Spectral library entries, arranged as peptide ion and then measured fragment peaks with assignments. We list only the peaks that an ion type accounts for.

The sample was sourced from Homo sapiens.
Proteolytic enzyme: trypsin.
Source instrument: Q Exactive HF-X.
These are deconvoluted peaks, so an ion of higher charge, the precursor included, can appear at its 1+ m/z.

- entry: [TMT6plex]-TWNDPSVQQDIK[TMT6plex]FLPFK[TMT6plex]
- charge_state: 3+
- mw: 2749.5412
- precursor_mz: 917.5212
Peak m/z | relative abundance (%) | annotation
---: | ---: | ---:
101.071 | 3 | imm Q
120.081 | 9 | imm F
159.092 | 5 | imm W
185.093 | 4 | internal-PS
230.171 | 100 | cleaved tag
303.224 | 10 | a1
331.219 | 25 | b1
372.152 | 3 | internal-QQD
376.277 | 33 | y1
412.220 | 3 | internal-PSVQ
489.304 | 4 | a2
517.298 | 8 | b2
523.346 | 5 | y2
618.419 | 4 | internal-IK[TMT6plex]F
620.399 | 72 | y3
631.343 | 10 | b3
655.306 | 4 | internal-PSVQQD
729.340 | 3 | b4-NH3
731.505 | 4 | internal-IK[TMT6plex]FL
733.484 | 15 | y4
746.370 | 77 | b4
880.553 | 12 | y5
912.444 | 3 | b6-H2O
930.454 | 7 | b6
1029.524 | 7 | b7
1157.581 | 3 | b8
1237.811 | 12 | y6
1350.895 | 36 | y7
1400.667 | 9 | b10
1593.984 | 5 | y9
1722.041 | 5 | y10
1843.016 | 3 | a12
1871.012 | 14 | b12
1990.086 | 6 | a13
2001.050 | 4 | b13-NH3
2005.195 | 27 | y13
2018.083 | 11 | b13
2131.167 | 5 | b14
//
Certainty: almost certain

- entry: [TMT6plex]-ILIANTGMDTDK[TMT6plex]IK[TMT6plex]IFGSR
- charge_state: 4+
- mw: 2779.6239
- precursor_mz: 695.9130
Peak m/z | relative abundance (%) | annotation
---: | ---: | ---:
104.053 | 6 | imm M
112.087 | 5 | imm R-NH3
120.081 | 9 | imm F
175.119 | 20 | y1
199.181 | 12 | internal-LI-CO
227.176 | 6 | internal-LI
230.171 | 100 | cleaved tag
315.260 | 22 | a1
319.173 | 7 | y3
343.255 | 48 | b1
428.345 | 5 | a2
456.340 | 61 | b2
466.242 | 8 | y4
541.429 | 5 | a3
569.424 | 46 | b3
579.326 | 5 | y5
640.462 | 34 | b4
754.505 | 15 | b5
837.542 | 5 | b6-H2O
912.578 | 5 | b7
936.586 | 5 | y6
1158.642 | 5 | b9
1406.929 | 55 | y8
1623.005 | 55 | y10
1738.026 | 11 | y11
1869.071 | 9 | y12
1926.095 | 24 | y13
2009.130 | 5 | y14-H2O
2027.143 | 19 | y14
2124.161 | 7 | y15-NH3
2141.184 | 13 | y15
2195.204 | 6 | y16-NH3
2212.223 | 25 | y16
2325.306 | 10 | y17
2780.639 | 98 | prec
//
Certainty: almost certain

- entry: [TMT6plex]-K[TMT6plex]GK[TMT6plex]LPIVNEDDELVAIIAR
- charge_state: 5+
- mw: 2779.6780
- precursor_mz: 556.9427
Peak m/z | relative abundance (%) | annotation
---: | ---: | ---:
102.055 | 12 | imm E
143.118 | 2 | internal-VA-CO
157.134 | 7 | internal-AI-CO
158.093 | 3 | y1-NH3
171.113 | 3 | internal-VA
175.120 | 15 | y1
185.129 | 6 | internal-AI
229.130 | 6 | y2-NH3
230.171 | 10 | cleaved tag
244.094 | 2 | internal-NE
245.078 | 3 | internal-ED
246.157 | 5 | y2
284.198 | 3 | internal-LVA
298.214 | 3 | internal-AII
342.214 | 4 | y3-NH3
359.241 | 16 | y3
472.326 | 20 | y4
543.363 | 42 | y5
587.431 | 2 | b1
642.432 | 18 | y6
755.521 | 2 | y7
1001.711 | 4 | b3
1086.800 | 6 | a4
1114.795 | 19 | b4
1211.849 | 3 | b5
1296.938 | 21 | a6
1324.933 | 38 | b6
1396.008 | 5 | a7
1424.002 | 26 | b7
1510.052 | 1 | a8
1538.044 | 25 | b8
1639.094 | 6 | a9
1667.088 | 14 | b9
1765.095 | 3 | b10-NH3
1782.115 | 28 | b10
1880.122 | 12 | b11-NH3
1897.143 | 100 | b11
1998.191 | 14 | a12
2008.168 | 7 | b12-H2O
2026.187 | 54 | b12
2139.268 | 3 | b13
//
Certainty: almost certain